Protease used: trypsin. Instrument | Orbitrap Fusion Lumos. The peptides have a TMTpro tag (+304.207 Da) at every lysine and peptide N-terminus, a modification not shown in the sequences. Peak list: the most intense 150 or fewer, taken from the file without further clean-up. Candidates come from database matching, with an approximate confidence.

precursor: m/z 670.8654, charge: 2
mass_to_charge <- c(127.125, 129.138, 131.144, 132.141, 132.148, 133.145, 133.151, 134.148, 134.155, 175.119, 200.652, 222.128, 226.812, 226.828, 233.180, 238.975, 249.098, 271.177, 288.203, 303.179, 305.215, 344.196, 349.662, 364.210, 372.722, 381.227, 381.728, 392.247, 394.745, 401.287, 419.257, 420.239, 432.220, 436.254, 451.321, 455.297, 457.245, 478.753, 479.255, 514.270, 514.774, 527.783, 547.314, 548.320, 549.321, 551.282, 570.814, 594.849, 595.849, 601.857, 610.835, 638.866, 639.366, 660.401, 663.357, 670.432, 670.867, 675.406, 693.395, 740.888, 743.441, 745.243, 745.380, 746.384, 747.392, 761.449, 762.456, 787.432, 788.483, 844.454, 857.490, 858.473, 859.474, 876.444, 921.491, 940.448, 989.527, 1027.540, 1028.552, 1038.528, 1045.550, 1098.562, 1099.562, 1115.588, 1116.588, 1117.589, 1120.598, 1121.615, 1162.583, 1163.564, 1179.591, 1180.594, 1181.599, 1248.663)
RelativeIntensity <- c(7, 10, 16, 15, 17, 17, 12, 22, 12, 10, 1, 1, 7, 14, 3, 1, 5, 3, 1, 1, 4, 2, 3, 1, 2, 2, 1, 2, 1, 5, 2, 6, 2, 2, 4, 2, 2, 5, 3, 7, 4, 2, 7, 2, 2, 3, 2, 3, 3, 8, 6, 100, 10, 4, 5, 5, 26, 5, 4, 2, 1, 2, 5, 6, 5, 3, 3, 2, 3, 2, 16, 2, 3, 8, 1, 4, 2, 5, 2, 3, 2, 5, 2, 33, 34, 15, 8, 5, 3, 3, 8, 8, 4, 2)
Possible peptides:
* DMM[Oxidation]IEILR: 0.90
Modified residues: oxidation on M3
Elemental formula: C51[13C]7H102N12[15N]2O17S2
Calculated mass: 1339.7164 Da
Explained intensity: 51%
Bonds covered: 5 of 7
Neutral mass: 1339.716 Da
Order not shown by the fragments: M3-E5
Ions assigned: 127.125 (reporter); 129.138 (reporter); 131.144 (reporter); 132.141 (reporter); 132.148 (reporter); 133.145 (reporter); 133.151 (reporter); 134.148 (reporter); 134.155 (reporter); 175.119 (y1); 271.177 (y2-NH3); 288.203 (y2); 305.215 (whole tag); 392.247 (a1); 401.287 (y3); 420.239 (b1); 551.282 (b2); 638.866 (parent-CH4SO²⁺); 639.366 (parent-CH4SO²⁺+i); 670.867 (parent²⁺); 857.490 (y7-CH4SO); 876.444 (b5-CH4SO); 921.491 (y7); 940.448 (b5); 989.527 (b6-CH4SO)
Likely also present: NQLTFNQIALEEAGR (3+), giving 303.179 (y3); 432.220 (y4); 547.314 (b2); 660.401 (b3); 745.380 (y7); 761.449 (b4); 858.473 (y8)